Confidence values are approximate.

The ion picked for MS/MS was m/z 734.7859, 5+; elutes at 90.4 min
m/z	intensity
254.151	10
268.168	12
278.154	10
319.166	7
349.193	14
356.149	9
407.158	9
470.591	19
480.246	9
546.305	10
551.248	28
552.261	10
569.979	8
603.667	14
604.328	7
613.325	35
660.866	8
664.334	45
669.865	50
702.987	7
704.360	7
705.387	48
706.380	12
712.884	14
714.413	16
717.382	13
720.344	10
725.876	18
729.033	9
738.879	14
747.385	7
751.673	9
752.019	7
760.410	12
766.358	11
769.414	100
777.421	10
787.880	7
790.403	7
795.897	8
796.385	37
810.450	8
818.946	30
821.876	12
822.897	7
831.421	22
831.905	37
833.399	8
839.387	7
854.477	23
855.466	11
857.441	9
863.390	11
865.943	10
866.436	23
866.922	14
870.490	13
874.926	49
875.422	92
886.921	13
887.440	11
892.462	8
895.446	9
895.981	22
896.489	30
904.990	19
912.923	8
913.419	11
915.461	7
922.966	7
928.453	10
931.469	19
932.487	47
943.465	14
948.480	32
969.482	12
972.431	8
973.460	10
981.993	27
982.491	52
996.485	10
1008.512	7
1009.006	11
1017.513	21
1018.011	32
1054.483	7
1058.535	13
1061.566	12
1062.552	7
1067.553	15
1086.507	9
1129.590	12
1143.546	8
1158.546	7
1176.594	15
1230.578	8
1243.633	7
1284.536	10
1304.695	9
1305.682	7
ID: KQSKPVTTPEEIAQVATISANGDKDIGNIISDAMK (prob. 99%)
Mods: none; Elemental formula: C156H265N43O56S; Monoisotopic mass: 3668.8931 Da; Precursor mass error: +0.0 ppm; Backbone bonds with an ion: 21 of 34; Observed mass: 3668.893 Da; Order not fixed by the main ion series: K1-T8, P9-E11, G22-D23, G27-N28, S31-D32, M34-K35
Assignments: 278.15 [y2], 349.19 [y3], 470.59 [b13 3+], 546.31 [b15 3+], 551.25 [y5], 569.98 [b16 3+], 603.67 [b17 3+], 604.33 [b11-H2O 2+], 613.33 [b11 2+], 660.87 [b12-H2O 2+], 664.33 [y6], 669.87 [b12 2+], 705.39 [b13 2+], 738.88 [y14 2+], 760.41 [b14-H2O 2+], 769.41 [b14 2+], 777.42 [y7], 795.90 [y15 2+], 810.45 [b15-NH3 2+], 818.95 [b15 2+], 822.90 [y16-NH3 2+], 831.42 [y16 2+], 854.48 [b16 2+], 870.49 [b8], 874.93 [y17 2+], 875.42 [y17 2+ isotope], 895.98 [b17-H2O 2+], 896.49 [b17-NH3 2+], 904.99 [b17 2+], 922.97 [y18-NH3 2+], 931.47 [y18 2+], 948.48 [y9], 981.99 [y19 2+], 982.49 [y19 2+ isotope], 1008.51 [y20-H2O 2+], 1009.01 [y20-NH3 2+], 1017.51 [y20 2+], 1018.01 [y20 2+ isotope], 1058.54 [y21-NH3 2+], 1061.57 [y10], 1176.59 [y11], 1304.70 [y12]

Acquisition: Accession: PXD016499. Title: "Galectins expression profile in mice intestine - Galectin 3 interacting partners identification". Origin (species): Mus musculus. The sample: strain: C57BL/6; material: jejunum enterocytes. Protein digestion was performed with trypsin. Acquired with HCD fragmentation.